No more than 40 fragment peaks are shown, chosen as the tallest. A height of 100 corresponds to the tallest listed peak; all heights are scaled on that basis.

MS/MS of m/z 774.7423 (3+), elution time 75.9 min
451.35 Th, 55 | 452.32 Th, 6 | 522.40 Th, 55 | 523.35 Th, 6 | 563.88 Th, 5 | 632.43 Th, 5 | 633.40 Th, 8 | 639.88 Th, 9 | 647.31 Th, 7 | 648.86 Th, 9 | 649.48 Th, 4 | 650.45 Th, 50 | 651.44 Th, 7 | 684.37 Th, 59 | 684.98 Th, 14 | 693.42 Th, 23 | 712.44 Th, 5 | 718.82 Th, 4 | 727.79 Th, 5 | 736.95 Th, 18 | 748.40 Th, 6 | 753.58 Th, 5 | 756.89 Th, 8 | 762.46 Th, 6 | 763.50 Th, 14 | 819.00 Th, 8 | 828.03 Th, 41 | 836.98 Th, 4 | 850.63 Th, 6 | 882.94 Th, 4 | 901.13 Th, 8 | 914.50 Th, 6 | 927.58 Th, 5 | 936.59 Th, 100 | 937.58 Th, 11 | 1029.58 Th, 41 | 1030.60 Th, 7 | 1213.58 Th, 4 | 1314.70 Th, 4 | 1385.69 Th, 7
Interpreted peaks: {"451.35": "y1", "522.40": "y2", "650.45": "y3", "763.50": "y4", "850.63": "y5", "937.58": "y6", "647.31": "y10++", "452.32": "b1", "712.44": "b3", "914.50": "b5", "1029.58": "b6", "1213.58": "b8", "1314.70": "b9", "1385.69": "b10", "693.42": "b10++", "736.95": "b11++", "836.98": "b13++", "901.13": "b14++", "632.43": "y3-H2O", "633.40": "y3-NH3", "648.86": "b9-H2O++", "727.79": "b11-H2O++", "828.03": "b13-H2O++", "684.37": "a3", "523.35": "y2 iso1", "651.44": "y3 iso1", "1030.60": "b6 iso1"}
Peptide call: [TMTpro]-FMETTDPSTASSLQAK[TMTpro]
Reliability: 99%
Modifications: a TMTpro tag on the N-terminus and a TMTpro tag on K16 | Error: -0.8 ppm | Bond coverage: 12 of 15 | Residues whose order the peaks leave open: M2-E3, P7-S8

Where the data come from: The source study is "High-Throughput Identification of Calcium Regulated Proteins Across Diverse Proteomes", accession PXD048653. Source species: Homo sapiens. Sample conditions: strain: HEK293T; material: cell lysate, soluble fraction after heating; treatment: thermal gradient 42-62 °C (PISA); fraction: 3. The enzyme used for digestion was trypsin. Acquired on Orbitrap Eclipse with CID. Fragment m/z values are accurate only to about 0.5.